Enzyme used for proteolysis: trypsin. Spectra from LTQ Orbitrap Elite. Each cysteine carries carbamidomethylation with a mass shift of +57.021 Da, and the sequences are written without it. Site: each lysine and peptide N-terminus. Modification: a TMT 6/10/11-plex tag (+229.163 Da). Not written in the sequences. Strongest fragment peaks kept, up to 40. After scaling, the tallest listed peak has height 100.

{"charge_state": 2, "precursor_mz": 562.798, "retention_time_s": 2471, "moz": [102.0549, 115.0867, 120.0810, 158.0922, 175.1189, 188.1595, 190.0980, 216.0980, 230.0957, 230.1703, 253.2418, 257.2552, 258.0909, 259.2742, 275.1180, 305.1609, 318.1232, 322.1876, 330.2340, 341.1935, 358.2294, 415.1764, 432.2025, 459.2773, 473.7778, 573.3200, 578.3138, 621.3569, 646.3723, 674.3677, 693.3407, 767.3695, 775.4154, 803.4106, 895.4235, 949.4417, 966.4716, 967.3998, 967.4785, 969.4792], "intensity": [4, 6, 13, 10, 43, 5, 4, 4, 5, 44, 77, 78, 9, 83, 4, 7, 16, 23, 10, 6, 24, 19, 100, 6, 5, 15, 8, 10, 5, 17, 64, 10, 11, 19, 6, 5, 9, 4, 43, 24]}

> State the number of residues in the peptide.
Number of residues: 7.

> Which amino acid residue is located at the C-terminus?
Arginine (R).

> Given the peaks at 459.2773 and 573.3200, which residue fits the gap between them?
Measured gap 114.0427 versus residue mass 114.0429: a match to asparagine (N).

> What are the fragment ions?
mz,ion
230.1703,tag ion
175.1189,y1
358.2294,b1
322.1876,y2
803.4106,b5
674.3677,b4
573.3200,b3
120.0810,Imm-F
775.4154,a5
330.2340,a1
158.0922,y1-NH3
767.3695,y6
305.1609,y2-NH3
459.2773,b2
646.3723,a4
102.0549,Imm-E

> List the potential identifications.
QTNTEFR
Posterior probability: 99%
Alternative assignments: none